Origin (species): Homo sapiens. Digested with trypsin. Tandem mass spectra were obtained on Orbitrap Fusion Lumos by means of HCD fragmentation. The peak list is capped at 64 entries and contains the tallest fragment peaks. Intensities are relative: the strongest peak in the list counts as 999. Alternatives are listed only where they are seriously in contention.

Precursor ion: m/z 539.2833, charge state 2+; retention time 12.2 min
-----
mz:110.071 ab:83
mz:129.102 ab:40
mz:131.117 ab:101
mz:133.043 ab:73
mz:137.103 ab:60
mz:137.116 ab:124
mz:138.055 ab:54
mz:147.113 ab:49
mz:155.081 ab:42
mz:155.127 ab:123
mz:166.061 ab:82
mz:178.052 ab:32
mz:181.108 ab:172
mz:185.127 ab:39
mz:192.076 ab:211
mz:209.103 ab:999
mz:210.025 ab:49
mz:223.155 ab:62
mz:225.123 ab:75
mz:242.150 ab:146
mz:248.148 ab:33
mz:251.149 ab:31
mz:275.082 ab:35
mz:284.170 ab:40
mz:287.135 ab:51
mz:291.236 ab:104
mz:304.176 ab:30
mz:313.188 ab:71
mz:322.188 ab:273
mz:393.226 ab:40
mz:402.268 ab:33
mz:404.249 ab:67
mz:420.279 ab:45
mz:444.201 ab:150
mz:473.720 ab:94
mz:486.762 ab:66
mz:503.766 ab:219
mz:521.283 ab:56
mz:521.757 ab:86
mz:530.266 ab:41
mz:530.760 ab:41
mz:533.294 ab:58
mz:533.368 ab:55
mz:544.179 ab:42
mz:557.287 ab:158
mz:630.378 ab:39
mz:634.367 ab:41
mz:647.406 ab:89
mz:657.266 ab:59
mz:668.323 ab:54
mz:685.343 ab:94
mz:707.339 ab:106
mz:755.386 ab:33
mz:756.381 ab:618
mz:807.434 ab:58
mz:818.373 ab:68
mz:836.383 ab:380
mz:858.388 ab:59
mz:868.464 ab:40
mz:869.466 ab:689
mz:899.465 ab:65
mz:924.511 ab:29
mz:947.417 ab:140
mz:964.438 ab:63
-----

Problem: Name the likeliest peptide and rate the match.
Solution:
1) AHIAQLC[+57.0215]EK[+8.0142] (0.99)

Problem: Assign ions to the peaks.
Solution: 155.13 = y(1), 284.17 = y(2), 444.20 = y(3), 557.29 = y(4), 685.34 = y(5), 756.38 = y(6), 869.47 = y(7), 503.77 = y(8)(2+), 209.10 = b(2), 322.19 = b(3), 393.23 = b(4), 521.28 = b(5), 634.37 = b(6), 137.12 = y(1)-18, 668.32 = y(5)-17, 304.18 = b(3)-18, 181.11 = a(2), 185.13 = int. IA, 223.16 = int. HI-28, 242.15 = int. QL, 251.15 = int. HI, 313.19 = int. IAQ, 110.07 = imm. H, 133.04 = imm. C(cam)

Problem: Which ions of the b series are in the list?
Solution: b2, b3, b4, b5 and b6.

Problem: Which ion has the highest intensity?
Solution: m/z 209.103 is assigned as b(2), that is, the first 2 residues (AH), charge 1+.

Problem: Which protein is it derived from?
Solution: Clathrin heavy chain 2 (CLTCL1, P53675), residues 611 to 619; number of other genes with the same peptide: 1.

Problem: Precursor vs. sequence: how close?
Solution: Error in ppm: -0.7 (calculated m/z 539.2837).